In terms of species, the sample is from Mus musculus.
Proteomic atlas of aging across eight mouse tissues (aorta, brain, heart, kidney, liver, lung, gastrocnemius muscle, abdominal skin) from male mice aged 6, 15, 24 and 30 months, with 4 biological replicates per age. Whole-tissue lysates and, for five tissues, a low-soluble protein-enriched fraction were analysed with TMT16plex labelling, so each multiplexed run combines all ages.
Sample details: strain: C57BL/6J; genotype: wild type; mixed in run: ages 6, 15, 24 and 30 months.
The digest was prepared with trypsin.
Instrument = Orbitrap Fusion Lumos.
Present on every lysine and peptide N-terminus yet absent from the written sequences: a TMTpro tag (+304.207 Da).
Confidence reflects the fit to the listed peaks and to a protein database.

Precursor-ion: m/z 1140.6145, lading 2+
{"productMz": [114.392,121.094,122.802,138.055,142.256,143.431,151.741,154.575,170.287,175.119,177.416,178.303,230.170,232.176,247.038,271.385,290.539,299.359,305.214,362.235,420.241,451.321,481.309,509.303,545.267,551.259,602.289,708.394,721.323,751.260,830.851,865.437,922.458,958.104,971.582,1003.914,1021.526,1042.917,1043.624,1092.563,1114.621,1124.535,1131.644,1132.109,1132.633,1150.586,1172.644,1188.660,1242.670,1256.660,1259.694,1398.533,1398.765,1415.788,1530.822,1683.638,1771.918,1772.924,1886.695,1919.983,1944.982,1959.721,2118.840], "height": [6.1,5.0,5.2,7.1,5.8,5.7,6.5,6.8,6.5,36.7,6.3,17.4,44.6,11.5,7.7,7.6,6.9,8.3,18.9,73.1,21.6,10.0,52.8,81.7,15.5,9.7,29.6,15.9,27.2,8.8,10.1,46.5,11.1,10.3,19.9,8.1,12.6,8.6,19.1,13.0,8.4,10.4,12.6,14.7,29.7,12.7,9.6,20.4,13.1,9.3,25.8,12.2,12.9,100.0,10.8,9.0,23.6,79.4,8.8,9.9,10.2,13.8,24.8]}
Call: GFP[Oxidation]GADGVAGPKGPSGER, probability 70%
Assigned peaks: 175.119 is y1; 545.267 is y5; 602.289 is y6; 1131.644 is y8; 1188.660 is y9; 1259.694 is y10; 1415.788 is y12; 708.394 is y12(2+); 1530.822 is y13; 1771.918 is y16; 362.235 is b1; 509.303 is b2; 865.437 is b6; 922.458 is b7; 1021.526 is b8; 1092.563 is b9; 1114.621 is y8-17; 1242.670 is y10-17; 1398.765 is y12-17; 481.309 is a2; 1132.109 is precursor-17(2+); 305.214 is tag ion